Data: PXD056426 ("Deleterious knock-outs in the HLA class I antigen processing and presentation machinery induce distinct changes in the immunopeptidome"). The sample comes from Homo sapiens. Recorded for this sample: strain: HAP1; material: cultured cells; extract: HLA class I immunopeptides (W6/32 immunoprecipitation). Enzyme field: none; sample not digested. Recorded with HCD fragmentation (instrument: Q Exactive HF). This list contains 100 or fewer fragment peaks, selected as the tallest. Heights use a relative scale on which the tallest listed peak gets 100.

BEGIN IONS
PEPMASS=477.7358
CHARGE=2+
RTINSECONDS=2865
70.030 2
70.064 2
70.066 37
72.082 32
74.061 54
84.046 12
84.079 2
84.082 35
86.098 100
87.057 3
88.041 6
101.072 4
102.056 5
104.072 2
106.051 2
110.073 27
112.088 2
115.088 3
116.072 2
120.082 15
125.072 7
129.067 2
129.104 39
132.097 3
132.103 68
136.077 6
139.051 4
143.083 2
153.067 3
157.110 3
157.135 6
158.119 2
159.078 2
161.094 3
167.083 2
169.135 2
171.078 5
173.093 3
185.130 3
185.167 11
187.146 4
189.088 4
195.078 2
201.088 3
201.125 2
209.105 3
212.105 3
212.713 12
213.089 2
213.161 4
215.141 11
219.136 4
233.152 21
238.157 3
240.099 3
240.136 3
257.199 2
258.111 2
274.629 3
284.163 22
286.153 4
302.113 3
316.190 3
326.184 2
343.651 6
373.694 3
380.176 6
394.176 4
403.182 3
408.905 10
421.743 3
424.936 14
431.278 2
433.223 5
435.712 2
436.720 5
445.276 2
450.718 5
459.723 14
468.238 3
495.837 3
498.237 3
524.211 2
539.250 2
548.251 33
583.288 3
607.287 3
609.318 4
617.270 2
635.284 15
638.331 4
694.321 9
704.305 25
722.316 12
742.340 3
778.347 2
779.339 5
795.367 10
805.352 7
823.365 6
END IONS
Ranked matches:
1) REFDSSTL (secure, 99%)
Chemical formula: C40H63N11O16; Precursor error: +12.2 ppm; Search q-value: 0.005; Taxon: Homo sapiens
Marked peaks: 132.103 y1+; 233.152 y2+; 286.153 b2+; 433.223 b3+; 548.251 b4+; 274.629 b4++; 635.284 b5+; 722.316 b6+; 823.365 b7+; 215.141 y2-H2O+; 617.270 b5-H2O+; 704.305 b6-H2O+; 805.352 b7-H2O+; 403.182 b7-H2O++; 607.287 a5+; 694.321 a6+; 795.367 a7+; 74.061 T immonium; 84.046 E-H2O immonium; 86.098 L/I immonium; 88.041 D immonium; 102.056 E immonium; 112.088 R-NH3 immonium; 120.082 F immonium